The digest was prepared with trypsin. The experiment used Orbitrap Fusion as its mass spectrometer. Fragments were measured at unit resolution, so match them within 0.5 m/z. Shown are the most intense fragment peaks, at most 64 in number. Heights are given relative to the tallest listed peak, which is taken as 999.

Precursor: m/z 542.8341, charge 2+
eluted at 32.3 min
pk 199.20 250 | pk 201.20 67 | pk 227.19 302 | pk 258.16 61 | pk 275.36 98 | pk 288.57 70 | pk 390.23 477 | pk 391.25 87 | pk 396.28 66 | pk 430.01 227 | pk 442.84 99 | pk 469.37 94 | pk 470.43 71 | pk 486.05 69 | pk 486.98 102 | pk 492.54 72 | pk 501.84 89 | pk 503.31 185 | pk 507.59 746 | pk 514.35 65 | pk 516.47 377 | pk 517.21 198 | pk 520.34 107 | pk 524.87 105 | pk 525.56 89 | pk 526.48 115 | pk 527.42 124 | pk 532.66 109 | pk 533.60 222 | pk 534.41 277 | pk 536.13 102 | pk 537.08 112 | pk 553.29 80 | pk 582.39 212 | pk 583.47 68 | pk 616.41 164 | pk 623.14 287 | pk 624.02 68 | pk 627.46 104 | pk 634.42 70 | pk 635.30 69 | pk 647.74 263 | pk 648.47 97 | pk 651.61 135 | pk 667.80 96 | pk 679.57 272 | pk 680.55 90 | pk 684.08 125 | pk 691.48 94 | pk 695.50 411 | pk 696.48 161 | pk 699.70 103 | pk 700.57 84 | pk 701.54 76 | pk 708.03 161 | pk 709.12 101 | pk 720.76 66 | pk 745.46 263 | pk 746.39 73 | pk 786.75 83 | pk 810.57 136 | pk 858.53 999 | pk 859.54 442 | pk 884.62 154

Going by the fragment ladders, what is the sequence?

Neutral precursor mass: 1083.654 Da, from m/z 542.8341 at charge 2+.

Reading from the C-terminal end, the y series starts at water plus a proton (19.018):
y ion 390.23: +371.21 = a gap, not read here
y ion 503.31: +113.08 = L/I
y ion 616.41: +113.10 = L/I
y ion 745.46: +129.05 = E
y ion 858.53: +113.07 = L/I
The last y ion falls 226.13 short of MH+, which corresponds to a gap that may be E + P, or L/I + L/I (this step gives no order)

b ladder as read from the N-terminus, with a proton (1.007) as the base:
b2 227.19: +226.18 = a gap that may be E + P, or L/I + L/I (this step gives no order)
b4 469.37: +242.18 = a gap that may be E + L/I, or K/Q + N (this step gives no order)
b5 582.39: +113.02 = L/I
b6 695.50: +113.11 = L/I
b7 810.57: +115.07 = D
How far from the last b ion to MH+ minus water? 256.08 = maybe K/Q + K/Q

Result: <gap 226.18>LELLD<gap 256.08>, incomplete where a mass is shown. L = Leu or Ile.

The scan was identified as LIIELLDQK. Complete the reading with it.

The gap of 226.18 is LI, calculated 226.168.
The gap of 256.08 is QK, calculated 256.154.
The peptide's calculated mass is 1083.654 Da.

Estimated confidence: high
Marked peaks:
390.23 → y3 +DQK
503.31 → y4 +L
616.41 → y5 +L
745.46 → y6 +E
858.53 → y7 +I
430.01 → y7^2
227.19 → b2 +LI
469.37 → b4 +IE
582.39 → b5 +L
695.50 → b6 +L
810.57 → b7 +D
258.16 → y2-NH3
199.20 → a2
391.25 → y3 13C
583.47 → b5 13C
696.48 → b6 13C
746.39 → y6 13C
859.54 → y7 13C